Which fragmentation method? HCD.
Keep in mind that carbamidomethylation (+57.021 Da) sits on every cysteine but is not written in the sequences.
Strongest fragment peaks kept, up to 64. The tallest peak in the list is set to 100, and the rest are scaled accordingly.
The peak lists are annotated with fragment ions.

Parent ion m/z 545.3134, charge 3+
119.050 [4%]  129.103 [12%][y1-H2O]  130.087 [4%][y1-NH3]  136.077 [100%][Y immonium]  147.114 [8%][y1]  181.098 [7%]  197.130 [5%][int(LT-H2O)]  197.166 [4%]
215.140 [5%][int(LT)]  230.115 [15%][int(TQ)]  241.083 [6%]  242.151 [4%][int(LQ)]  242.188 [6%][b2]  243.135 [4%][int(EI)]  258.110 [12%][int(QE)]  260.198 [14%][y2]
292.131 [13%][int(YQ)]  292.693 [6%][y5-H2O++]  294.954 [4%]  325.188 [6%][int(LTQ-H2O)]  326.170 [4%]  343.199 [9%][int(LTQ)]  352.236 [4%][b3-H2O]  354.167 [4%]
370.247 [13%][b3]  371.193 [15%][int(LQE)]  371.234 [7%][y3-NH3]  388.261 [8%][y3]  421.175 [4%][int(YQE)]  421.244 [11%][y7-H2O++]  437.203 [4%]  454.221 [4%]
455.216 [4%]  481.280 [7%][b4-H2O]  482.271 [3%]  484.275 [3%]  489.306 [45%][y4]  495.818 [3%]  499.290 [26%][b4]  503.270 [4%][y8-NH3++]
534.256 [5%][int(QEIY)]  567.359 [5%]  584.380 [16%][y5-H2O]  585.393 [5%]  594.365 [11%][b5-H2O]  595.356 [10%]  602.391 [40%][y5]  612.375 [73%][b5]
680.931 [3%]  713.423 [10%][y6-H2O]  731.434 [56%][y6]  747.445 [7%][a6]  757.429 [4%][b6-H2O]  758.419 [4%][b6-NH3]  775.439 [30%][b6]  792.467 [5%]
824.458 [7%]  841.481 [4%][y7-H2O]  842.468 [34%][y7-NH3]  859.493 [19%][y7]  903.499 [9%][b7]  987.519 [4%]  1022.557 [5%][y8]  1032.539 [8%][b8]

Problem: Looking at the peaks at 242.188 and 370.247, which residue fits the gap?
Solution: The distance between the peaks is 128.059, which fits the residue mass of glutamine (Q), 128.059.

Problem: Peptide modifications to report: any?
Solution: No modifications to list.

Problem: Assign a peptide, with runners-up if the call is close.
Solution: KLQEIYQELTQLK (prob. 99%)